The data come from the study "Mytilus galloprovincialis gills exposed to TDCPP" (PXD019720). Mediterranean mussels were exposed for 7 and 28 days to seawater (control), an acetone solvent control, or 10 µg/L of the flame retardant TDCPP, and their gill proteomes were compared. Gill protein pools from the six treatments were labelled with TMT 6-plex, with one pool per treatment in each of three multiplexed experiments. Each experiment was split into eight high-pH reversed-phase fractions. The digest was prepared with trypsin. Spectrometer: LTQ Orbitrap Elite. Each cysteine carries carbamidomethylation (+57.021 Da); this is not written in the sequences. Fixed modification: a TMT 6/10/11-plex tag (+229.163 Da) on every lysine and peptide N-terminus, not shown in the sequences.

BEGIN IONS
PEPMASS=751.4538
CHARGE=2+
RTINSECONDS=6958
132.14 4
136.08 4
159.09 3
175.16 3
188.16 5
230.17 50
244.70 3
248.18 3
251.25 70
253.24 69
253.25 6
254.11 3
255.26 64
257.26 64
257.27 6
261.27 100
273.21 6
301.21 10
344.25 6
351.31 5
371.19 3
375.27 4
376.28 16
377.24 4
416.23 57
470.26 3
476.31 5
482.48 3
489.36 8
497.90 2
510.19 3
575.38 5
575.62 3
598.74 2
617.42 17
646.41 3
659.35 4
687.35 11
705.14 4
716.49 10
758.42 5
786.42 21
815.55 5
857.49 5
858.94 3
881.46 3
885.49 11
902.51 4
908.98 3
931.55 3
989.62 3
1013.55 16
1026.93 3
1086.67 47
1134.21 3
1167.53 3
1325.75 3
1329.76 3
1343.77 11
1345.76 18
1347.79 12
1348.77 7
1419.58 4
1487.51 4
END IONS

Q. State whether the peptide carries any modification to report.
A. No, nothing to report.

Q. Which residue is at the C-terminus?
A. Lysine, symbol K.

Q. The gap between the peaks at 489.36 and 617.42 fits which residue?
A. The spacing comes out at 128.06. That corresponds to glutamine (Q), residue mass 128.06.

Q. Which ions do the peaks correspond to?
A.
230.17	intact tag
273.21	a1
301.21	b1
371.19	PSSV internal
376.28	y1
416.23	b2
470.26	PSSVV internal
489.36	y2
617.42	y3
659.35	a5
687.35	b5
716.49	y4
758.42	a6
786.42	b6
815.55	y5
857.49	a7
885.49	b7
989.62	y7
1013.55	b8
1086.67	y8

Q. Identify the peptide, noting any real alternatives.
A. ADPSSVVQLK
Confidence: very high, 99%

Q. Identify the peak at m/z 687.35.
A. m/z 687.35 corresponds to b5, i.e. the first 5 residues (ADPSS), charge 1+.

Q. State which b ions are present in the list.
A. b1, b2, b5, b6, b7 and b8.